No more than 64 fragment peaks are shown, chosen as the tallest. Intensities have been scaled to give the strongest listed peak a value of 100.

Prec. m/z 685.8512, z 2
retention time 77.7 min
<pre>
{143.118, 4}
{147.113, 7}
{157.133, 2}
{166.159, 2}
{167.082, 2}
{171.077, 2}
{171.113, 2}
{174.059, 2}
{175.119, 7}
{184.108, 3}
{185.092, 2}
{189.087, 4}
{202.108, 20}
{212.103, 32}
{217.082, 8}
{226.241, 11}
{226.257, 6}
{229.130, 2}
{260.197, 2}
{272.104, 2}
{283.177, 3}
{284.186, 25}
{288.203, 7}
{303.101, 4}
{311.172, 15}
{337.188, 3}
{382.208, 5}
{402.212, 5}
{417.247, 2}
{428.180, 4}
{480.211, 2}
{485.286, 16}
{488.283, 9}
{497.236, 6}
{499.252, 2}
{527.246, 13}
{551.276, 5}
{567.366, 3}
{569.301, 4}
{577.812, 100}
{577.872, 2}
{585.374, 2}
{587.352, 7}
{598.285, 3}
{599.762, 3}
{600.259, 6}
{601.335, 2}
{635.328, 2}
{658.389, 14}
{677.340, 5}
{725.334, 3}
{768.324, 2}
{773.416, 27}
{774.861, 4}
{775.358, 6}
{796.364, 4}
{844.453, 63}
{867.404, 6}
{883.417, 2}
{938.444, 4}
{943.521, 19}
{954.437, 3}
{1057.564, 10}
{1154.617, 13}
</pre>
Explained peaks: y1 +R (175.119), y2 +L (288.203), y3 +E (417.247), y4 +A (488.283), y5 +V (587.352), y6 +A (658.389), y7 +D (773.416), y8 +A (844.453), y9 +V (943.521), y10 +N (1057.564), y11 +P (1154.617), y11^2 (577.812), y12^2 +D (635.328), b2 +TD (217.082), b4 +PN (428.180), b5 +V (527.246), b6 +A (598.285), b9 +DAV (883.417), y11-NH3^2 (569.301), a2 (189.087), a5 (499.252), prec-NH3^2 (677.340), VA-CO internal (143.118), VA internal (171.113), PN-CO internal (184.108), PN internal (212.103), PNV internal (311.172), PNVA internal (382.208), PNVAD internal (497.236)
Top candidate: TDPNVADAVAELR (secure)
PTMs: none
Calculated monoisotopic mass: 1369.6838 Da
Precursor error: +3.0 ppm
Share of listed intensity explained: 69%
Bond coverage: 12 of 12
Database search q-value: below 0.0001
Precursor neutral mass: 1369.688 Da
Residues the ladder does not order: none

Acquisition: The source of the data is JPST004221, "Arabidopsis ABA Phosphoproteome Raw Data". Origin (species): Arabidopsis thaliana. Recorded for this sample: strain: Col-0; genotype: wild type; material: shoot; treatment: abscisic acid (ABA); dose: 50 µM; time: 90 min; extract: phosphopeptide enrichment (HAMMOC). The enzyme used for digestion was trypsin. Which instrument and fragmentation? Q Exactive and HCD.